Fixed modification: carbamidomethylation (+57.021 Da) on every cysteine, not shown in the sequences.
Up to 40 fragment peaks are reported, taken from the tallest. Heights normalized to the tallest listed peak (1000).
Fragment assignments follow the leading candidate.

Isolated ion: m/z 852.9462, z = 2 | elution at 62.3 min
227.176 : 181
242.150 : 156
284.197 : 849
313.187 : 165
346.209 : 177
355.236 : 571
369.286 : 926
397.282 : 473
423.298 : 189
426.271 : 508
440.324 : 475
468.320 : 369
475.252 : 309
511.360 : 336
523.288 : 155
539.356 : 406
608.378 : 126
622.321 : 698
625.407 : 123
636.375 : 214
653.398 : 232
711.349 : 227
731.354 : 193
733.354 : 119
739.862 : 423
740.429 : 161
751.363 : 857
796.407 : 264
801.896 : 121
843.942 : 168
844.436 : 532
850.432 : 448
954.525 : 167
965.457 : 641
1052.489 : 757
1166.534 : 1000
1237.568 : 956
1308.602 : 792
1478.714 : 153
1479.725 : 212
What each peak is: 346.21 -> y3 +QAK; 475.25 -> y4 +E; 622.32 -> y5 +F; 751.36 -> y6 +E; 850.43 -> y7 +V; 965.46 -> y8 +D; 1052.49 -> y9 +S; 1166.53 -> y10 +N; 1237.57 -> y11 +A; 1308.60 -> y12 +A; 711.35 -> y13^2 +L; 1478.71 -> y14 +G; 739.86 -> y14^2; 796.41 -> y15^2 +L; 227.18 -> b2 +LL; 284.20 -> b3 +G; 397.28 -> b4 +L; 468.32 -> b5 +A; 539.36 -> b6 +A; 653.40 -> b7 +N; 740.43 -> b8 +S; 954.53 -> b10 +DV; 733.35 -> y6-H2O; 731.35 -> y14-NH3^2; 636.38 -> b7-NH3; 369.29 -> a4; 440.32 -> a5; 511.36 -> a6; 625.41 -> a7; 843.94 -> parent-H2O^2; 844.44 -> parent-NH3^2; 242.15 -> int(GLA); 313.19 -> int(GLAA); 355.24 -> int(LGLA); 1479.73 -> y14 isotope
Match: LLGLAANSDVEFEQAK
Reliability: very strong, 99%
Molecular formula: C75H121N19O26
Calculated monoisotopic mass: 1703.8730 Da
Precursor mass error: +2.8 ppm
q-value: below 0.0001
Precursor neutral mass: 1703.878 Da

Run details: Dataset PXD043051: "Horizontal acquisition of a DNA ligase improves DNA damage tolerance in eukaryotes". The sample comes from Adineta vaga. Conditions of this sample: material: whole animal soluble protein extract. Enzyme: trypsin. These spectra were measured on timsTOF Pro.